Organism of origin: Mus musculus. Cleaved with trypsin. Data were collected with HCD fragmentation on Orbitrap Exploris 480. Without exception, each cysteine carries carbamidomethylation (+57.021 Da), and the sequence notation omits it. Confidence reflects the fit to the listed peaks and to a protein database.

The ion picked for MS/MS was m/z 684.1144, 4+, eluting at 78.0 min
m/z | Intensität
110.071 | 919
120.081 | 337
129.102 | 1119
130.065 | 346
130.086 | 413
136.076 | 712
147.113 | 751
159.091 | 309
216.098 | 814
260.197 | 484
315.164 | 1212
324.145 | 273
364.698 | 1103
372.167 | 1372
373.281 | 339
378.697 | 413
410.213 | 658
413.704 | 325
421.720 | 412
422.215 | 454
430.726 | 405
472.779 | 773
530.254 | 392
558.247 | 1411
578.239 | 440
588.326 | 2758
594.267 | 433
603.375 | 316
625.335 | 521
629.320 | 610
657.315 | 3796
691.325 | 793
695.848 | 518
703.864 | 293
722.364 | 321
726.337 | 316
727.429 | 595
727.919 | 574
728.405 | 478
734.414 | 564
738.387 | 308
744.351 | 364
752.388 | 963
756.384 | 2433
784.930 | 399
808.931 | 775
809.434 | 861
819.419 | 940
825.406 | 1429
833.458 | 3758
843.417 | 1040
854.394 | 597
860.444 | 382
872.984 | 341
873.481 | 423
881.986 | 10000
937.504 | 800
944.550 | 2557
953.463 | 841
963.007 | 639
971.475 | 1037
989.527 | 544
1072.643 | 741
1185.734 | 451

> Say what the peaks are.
{"147.11": "y1 +K", "260.20": "y2 +L", "373.28": "y3 +L", "603.38": "y5 +TE", "734.41": "y6 +M", "944.55": "y8 +PL", "472.78": "y8 2+", "1072.64": "y9 +K", "1185.73": "y10 +L", "784.93": "y13 2+ +DMH", "833.46": "y14 2+ +P", "881.99": "y15 2+ +P", "588.33": "y15 3+", "989.53": "y17 2+ +SQ", "372.17": "b3 +YAH", "558.25": "b4 +W", "657.32": "b5 +V", "756.38": "b6 +V", "378.70": "b6 2+", "843.42": "b7 +S", "422.22": "b7 2+", "971.48": "b8 +Q", "129.10": "y1-H2O", "130.09": "y1-NH3", "872.98": "y15-H2O 2+", "937.50": "y16-NH3 2+", "953.46": "b8-H2O", "530.25": "a4", "629.32": "a5", "216.10": "int. SQ", "324.15": "int. HW", "578.24": "int. PPDMH", "691.33": "int. PPDMHL", "722.36": "int. PDMHLK", "110.07": "imm(H)", "136.08": "imm(Y)", "159.09": "imm(W)", "873.48": "y15-H2O 2+ isotope"}

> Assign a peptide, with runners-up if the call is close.
YAHWVVSQPPDMHLKPLMTELLK
Chance of being right: 99%